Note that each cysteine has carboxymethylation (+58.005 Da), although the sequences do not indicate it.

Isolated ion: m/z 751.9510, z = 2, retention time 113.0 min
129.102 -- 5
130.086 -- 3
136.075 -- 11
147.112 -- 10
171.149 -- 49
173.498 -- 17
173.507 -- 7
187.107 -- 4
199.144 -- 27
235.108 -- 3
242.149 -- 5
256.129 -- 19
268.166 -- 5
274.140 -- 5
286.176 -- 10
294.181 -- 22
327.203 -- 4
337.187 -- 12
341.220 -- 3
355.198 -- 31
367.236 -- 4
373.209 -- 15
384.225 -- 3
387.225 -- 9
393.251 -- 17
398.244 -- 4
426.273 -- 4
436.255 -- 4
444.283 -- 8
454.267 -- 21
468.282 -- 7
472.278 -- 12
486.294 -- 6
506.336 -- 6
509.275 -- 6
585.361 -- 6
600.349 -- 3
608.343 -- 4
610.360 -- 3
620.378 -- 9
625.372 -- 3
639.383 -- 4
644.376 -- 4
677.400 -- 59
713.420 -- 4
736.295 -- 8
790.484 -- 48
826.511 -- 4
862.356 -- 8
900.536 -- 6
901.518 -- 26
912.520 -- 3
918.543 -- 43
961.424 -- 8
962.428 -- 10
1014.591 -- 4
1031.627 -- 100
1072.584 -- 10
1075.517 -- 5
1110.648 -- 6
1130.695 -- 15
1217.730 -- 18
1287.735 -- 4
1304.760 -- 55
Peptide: VVSSVLQLGNIVFK
Posterior probability: 99%
Other possibilities: none found
Molecular formula: C70H119N17O19; Error: +0.4 ppm; Explained intensity: 82%; Residues the ladder does not order: none
Peak identities:
ion	m/z
y(1)	147.112
y(2)	294.181
y(3)	393.251
y(4)	506.336
y(5)	620.378
y(6)	677.400
y(7)	790.484
y(8)	918.543
y(9)	1031.627
y(10)	1130.695
y(11)	1217.730
y(12)	1304.760
b(2)	199.144
b(3)	286.176
b(4)	373.209
b(5)	472.278
b(6)	585.361
b(7)	713.420
b(8)	826.511
b(11)	1110.648
y(1)-H2O	129.102
y(1)-NH3	130.086
y(8)-NH3	901.518
y(9)-NH3	1014.591
y(12)-NH3	1287.735
y(12)-NH3++	644.376
b(3)-H2O	268.166
b(4)-H2O	355.198
b(5)-H2O	454.267
a(2)	171.149
a(5)	444.283
int VS	187.107
int LQ	242.149
int VSS-H2O	256.129
int VSS	274.140
int NIV	327.203
int VLQ	341.220
int GNIV	384.225
int SSVL	387.225
int LGNI	398.244

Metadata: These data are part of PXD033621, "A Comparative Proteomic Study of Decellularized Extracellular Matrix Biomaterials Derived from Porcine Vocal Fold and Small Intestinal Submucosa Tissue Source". The sample originates from Sus scrofa. Sample conditions: material: vocal fold; treatment: decellularized. Digested with trypsin. Instrument used: Orbitrap Fusion.